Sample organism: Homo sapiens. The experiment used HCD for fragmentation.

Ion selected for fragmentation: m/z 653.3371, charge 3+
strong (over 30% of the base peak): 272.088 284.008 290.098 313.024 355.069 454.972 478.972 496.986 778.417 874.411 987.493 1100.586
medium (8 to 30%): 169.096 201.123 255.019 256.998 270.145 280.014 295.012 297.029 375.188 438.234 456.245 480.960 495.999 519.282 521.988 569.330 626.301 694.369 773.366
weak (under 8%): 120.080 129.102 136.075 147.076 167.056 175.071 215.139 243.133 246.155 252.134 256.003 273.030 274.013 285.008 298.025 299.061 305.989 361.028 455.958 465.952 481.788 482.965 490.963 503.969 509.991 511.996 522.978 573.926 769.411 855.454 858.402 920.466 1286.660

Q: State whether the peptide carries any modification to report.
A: No, nothing to report.

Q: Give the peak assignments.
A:
mz,ion
120.08,F immonium
147.08,a2
175.07,b2
246.16,y2
252.13,PAT-H2O internal
270.15,PAT internal
272.09,b3-H2O
290.10,b3
456.25,PATSV internal
569.33,PATSVI internal
626.30,y5
694.37,y12^2
769.41,y14-H2O^2
773.37,y6
778.42,y14^2
874.41,y7
987.49,y8
1100.59,y9
1286.66,y11

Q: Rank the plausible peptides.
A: SSDLPATSVIITFHNEAR 99%